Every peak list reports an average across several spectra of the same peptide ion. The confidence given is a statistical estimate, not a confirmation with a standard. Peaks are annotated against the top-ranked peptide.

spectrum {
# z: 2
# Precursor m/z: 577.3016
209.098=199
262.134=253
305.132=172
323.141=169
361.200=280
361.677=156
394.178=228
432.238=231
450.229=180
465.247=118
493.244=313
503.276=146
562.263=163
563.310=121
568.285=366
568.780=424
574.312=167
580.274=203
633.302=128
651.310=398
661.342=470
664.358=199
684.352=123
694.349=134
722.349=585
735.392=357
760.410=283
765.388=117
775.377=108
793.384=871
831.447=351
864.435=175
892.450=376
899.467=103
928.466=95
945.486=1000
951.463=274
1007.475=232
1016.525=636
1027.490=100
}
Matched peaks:
262.134,y2
361.200,y3
432.238,y4
503.276,y5
574.312,y6
661.342,y7
760.410,y8
831.447,y9
945.486,y10
1016.525,y11
209.098,b2
323.141,b3
394.178,b4
493.244,b5
580.274,b6
651.310,b7
722.349,b8
361.677,b8^2
793.384,b9
892.450,b10
1007.475,b11
928.466,y10-NH3
305.132,b3-H2O
562.263,b6-H2O
633.302,b7-H2O
775.377,b9-H2O
465.247,a5
694.349,a8
765.388,a9
568.285,parent-H2O^2
568.780,parent-NH3^2
Call: HANAVSAAAVDK (firm)
Mods: none
Formula: C48H80N16O17
Calculated monoisotopic mass: 1152.5887 Da
Share of listed intensity explained: 85%
Order not shown by the fragments: none

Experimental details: The sample under study is from Zea mays. Fragmentation was carried out by CID.